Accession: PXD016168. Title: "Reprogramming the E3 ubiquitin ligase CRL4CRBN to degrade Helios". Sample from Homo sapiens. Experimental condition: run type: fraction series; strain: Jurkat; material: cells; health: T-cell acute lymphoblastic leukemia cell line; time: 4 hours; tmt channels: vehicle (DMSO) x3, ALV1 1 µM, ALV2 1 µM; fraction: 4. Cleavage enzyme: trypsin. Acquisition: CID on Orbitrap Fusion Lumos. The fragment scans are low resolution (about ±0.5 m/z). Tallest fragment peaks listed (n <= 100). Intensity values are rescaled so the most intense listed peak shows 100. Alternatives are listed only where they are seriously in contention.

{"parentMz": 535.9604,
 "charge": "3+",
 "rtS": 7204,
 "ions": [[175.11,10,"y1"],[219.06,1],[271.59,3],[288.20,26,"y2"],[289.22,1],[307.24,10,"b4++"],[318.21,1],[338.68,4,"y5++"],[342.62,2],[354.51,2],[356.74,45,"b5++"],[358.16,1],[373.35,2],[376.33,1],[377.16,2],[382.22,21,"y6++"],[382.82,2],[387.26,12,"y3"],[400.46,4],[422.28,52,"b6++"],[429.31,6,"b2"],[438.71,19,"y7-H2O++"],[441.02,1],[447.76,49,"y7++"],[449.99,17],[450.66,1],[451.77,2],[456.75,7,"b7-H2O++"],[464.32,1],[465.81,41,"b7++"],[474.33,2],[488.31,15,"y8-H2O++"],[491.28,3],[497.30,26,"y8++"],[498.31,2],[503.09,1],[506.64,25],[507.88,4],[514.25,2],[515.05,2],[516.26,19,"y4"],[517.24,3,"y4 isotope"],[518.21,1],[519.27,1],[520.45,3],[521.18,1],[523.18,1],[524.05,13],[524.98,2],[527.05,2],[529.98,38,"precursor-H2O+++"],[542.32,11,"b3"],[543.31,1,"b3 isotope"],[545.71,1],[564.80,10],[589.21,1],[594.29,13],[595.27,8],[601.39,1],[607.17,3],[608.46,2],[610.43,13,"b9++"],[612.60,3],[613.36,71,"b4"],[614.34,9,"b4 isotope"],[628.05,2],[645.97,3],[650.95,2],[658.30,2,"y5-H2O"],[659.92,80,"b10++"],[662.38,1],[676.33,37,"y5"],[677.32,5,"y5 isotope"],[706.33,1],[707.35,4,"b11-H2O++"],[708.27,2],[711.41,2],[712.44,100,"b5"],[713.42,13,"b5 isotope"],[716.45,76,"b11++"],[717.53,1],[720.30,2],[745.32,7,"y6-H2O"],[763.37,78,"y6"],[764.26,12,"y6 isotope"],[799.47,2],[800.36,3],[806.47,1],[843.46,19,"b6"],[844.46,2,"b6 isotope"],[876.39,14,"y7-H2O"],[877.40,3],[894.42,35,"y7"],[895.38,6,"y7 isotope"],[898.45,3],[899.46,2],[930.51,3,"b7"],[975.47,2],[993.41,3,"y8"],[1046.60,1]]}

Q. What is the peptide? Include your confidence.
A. [+229.1629]-QALAVMSC[+57.0215]EVLR, 0.99

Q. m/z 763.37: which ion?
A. The ion observed at m/z 763.37 is y6. It represents the last 6 residues (SCEVLR), charge 1+.

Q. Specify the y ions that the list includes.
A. y1, y2, y3, y4, y5, y6, y7 and y8.

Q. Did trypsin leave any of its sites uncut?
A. No missed sites.

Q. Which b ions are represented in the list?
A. b2, b3, b4, b5, b6, b7, b9, b10 and b11.